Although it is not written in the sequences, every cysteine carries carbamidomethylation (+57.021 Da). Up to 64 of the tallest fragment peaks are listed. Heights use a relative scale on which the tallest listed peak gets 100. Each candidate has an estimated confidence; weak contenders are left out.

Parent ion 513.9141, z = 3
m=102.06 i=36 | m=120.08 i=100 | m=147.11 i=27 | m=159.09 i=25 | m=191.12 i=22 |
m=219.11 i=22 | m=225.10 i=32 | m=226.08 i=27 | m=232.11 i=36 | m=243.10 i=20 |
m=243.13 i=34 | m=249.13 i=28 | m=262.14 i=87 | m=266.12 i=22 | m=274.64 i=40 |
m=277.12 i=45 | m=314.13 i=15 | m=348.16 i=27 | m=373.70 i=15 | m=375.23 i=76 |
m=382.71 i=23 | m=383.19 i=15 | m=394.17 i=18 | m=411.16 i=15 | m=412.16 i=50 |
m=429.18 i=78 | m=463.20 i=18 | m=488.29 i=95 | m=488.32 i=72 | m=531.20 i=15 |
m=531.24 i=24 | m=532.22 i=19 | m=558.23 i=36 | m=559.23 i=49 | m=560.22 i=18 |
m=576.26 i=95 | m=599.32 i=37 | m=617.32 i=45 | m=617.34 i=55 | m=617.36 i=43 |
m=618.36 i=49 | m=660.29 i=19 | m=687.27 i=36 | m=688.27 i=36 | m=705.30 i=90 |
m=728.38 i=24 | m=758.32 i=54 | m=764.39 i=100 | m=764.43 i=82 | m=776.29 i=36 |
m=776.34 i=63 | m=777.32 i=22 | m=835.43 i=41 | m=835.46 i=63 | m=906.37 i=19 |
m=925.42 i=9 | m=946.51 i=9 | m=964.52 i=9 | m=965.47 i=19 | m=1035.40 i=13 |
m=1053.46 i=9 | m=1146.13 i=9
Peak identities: 147.11 [y1], 262.14 [y2], 375.23 [y3], 488.32 [y4], 617.34 [y5], 764.43 [y6], 382.71 [y6(2+)], 835.46 [y7], 429.18 [b3], 576.26 [b4], 705.30 [b5], 776.34 [b6], 373.70 [y6-H2O(2+)], 946.51 [y8-H2O], 225.10 [b2-H2O], 226.08 [b2-NH3], 412.16 [b3-NH3], 559.23 [b4-NH3], 688.27 [b5-NH3], 758.32 [b6-H2O], 906.37 [b7-NH3], 1035.40 [b8-NH3], 219.11 [int. AF], 348.16 [int. FEA], 463.20 [int. WFE], 102.06 [imm E], 120.08 [imm F], 159.09 [imm W]
Shortlist:
- QNWFEAFEILDK [0.99]
Modifications: none
Elemental formula: C73H102N16O21
Calculated mass: 1538.7405 Da
Precursor error: -13.0 ppm
Intensity explained: 57%
Cleavages seen: 9 of 11
From protein: Probable serine carboxypeptidase CPVL (CPVL, Q9H3G5)
Position in protein: 281-292
Neutral mass: 1538.720 Da

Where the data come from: The analysed material came from Homo sapiens. The peptides result from digestion with trypsin. Measured on TripleTOF 5600.